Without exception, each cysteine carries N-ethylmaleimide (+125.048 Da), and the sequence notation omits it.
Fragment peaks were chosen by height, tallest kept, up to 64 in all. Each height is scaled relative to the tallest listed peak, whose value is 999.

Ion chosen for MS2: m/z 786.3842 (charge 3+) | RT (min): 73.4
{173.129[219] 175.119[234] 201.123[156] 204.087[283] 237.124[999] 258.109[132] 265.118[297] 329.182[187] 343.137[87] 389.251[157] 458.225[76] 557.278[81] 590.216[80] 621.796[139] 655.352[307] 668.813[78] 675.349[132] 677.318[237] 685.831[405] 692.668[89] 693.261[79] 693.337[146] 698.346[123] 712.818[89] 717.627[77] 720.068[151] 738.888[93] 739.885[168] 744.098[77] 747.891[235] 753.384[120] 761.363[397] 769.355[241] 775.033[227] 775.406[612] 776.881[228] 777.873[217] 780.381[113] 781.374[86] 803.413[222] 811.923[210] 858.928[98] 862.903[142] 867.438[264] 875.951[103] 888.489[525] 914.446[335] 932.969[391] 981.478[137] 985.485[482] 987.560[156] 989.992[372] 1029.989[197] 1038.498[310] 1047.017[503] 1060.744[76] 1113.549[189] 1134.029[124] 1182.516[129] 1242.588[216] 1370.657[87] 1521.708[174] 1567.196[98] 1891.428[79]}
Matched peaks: 175.119 -> y1 | 775.406 -> y8 | 888.489 -> y9 | 987.560 -> y10 | 747.891 -> y14 2+ | 811.923 -> y15 2+ | 875.951 -> y16 2+ | 932.969 -> y17 2+ | 989.992 -> y18 2+ | 1047.017 -> y19 2+ | 698.346 -> y19 3+ | 265.118 -> b2 | 675.349 -> y13-NH3 2+ | 738.888 -> y14-H2O 2+ | 803.413 -> y15-NH3 2+ | 867.438 -> y16-NH3 2+ | 981.478 -> y18-NH3 2+ | 1038.498 -> y19-NH3 2+ | 590.216 -> b5-NH3 | 237.124 -> a2 | 780.381 -> precursor-H2O 3+ | 343.137 -> int. NNN
Ranking:
- TYNNNQQQQNHVIGSGLNATR (99%)
Error: +1.7 ppm | Backbone bonds with an ion: 10 of 20 | Protein: Paired amphipathic helix protein Sin3a (Sin3A, A0A0B4K765) | Residues: 728-748 | Species: Drosophila melanogaster | Observed mass: 2356.131 Da | Order taken from the database: T1-Y2, Q8-H11, G14-T20

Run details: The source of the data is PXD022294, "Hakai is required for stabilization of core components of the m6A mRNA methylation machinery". The biological source of the sample is Drosophila melanogaster. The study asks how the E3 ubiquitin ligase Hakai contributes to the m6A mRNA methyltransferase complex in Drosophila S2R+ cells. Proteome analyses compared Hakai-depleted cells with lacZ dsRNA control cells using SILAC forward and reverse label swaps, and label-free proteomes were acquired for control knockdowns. Recorded for this sample: strain: S2R+; material: cells; genotype: control knockdown (lacZ dsRNA). Digest: trypsin. Fragmentation: HCD; instrument: Q Exactive Plus.